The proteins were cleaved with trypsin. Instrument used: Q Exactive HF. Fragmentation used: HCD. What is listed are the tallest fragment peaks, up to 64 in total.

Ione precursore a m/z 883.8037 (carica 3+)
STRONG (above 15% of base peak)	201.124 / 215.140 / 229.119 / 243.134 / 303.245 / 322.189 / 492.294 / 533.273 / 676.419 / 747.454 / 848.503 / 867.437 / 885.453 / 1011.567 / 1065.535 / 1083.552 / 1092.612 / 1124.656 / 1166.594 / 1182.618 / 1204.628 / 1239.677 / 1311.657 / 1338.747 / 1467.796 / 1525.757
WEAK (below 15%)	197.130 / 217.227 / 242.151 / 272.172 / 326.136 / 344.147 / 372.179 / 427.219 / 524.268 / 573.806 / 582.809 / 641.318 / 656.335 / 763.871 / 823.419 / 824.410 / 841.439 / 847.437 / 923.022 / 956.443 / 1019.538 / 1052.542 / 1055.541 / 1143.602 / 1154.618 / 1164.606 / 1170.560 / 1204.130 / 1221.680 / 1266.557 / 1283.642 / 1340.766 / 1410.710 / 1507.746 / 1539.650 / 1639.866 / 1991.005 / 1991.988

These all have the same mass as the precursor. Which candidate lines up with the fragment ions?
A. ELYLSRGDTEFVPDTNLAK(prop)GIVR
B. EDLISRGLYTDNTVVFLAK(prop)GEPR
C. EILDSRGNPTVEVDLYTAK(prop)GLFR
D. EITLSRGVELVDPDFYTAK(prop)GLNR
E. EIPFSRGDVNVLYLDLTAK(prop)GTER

C; EILDSRGNPTVEVDLYTAK(prop)GLFR. Matches (b and y ions) = 4 for A, 2 for B, 19 for C, 2 for D and 2 for E.

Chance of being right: 90%
What each peak is:
m/z 201.124: TV internal
m/z 215.140: a2
m/z 229.119: LD internal
m/z 242.151: K(prop)G internal
m/z 243.134: b2
m/z 322.189: y2
m/z 326.136: EVD-H2O internal
m/z 344.147: EVD internal
m/z 427.219: PTVE internal
m/z 492.294: y4
m/z 533.273: b10-H2O^2
m/z 582.809: b11-H2O^2
m/z 641.318: PTVEVD internal
m/z 656.335: b12^2
m/z 676.419: y5
m/z 747.454: y6
m/z 848.503: y7
m/z 867.437: b8-H2O
m/z 885.453: b8
m/z 1011.567: y8
m/z 1065.535: b10-H2O
m/z 1083.552: b10
m/z 1124.656: y9
m/z 1154.618: a11
m/z 1164.606: b21^2
m/z 1182.618: b11
m/z 1204.130: y21^2
m/z 1204.628: y21^2 isotope
m/z 1221.680: y10-H2O
m/z 1239.677: y10
m/z 1311.657: b12
m/z 1338.747: y11
m/z 1467.796: y12
m/z 1507.746: b14-H2O
m/z 1525.757: b14